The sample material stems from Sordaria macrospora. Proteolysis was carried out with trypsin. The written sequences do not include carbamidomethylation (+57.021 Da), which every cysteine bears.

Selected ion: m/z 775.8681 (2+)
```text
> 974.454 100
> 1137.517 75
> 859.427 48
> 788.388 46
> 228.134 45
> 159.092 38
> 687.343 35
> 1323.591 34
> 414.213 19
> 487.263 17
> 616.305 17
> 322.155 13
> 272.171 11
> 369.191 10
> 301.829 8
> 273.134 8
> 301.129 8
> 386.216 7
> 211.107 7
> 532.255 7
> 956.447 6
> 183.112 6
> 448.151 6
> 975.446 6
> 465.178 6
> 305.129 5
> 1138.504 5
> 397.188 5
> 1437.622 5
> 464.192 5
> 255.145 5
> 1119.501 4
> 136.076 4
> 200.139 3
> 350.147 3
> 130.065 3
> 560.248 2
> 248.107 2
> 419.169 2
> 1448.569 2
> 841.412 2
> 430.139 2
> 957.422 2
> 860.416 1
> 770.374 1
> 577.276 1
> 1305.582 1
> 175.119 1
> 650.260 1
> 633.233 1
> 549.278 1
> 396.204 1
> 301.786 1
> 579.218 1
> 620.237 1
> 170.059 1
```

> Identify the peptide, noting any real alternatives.
INWYDATAETNPR, very high

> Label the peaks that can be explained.
y(9) (974.45), y(10) (1137.52), y(8) (859.43), y(7) (788.39), b(2) (228.13), immonium W (159.09), y(6) (687.34), y(11) (1323.59), b(3) (414.21), y(4) (487.26), y(5) (616.31), WY-CO internal (322.16), y(2) (272.17), y(3)-NH3 (369.19), NW-CO internal (273.13), NW internal (301.13), y(3) (386.22), b(2)-NH3 (211.11), y(9)-H2O (956.45), WYD internal (465.18), b(3)-NH3 (397.19), NWY internal (464.19), y(2)-NH3 (255.15), y(10)-H2O (1119.50), immonium Y (136.08), a(2) (200.14), WY internal (350.15), b(4)-NH3 (560.25), y(8)-H2O (841.41), y(9)-NH3 (957.42), y(7)-H2O (770.37), b(4) (577.28), y(11)-H2O (1305.58), y(1) (175.12), a(4) (549.28), b(3)-H2O (396.20), NWYD internal (579.22)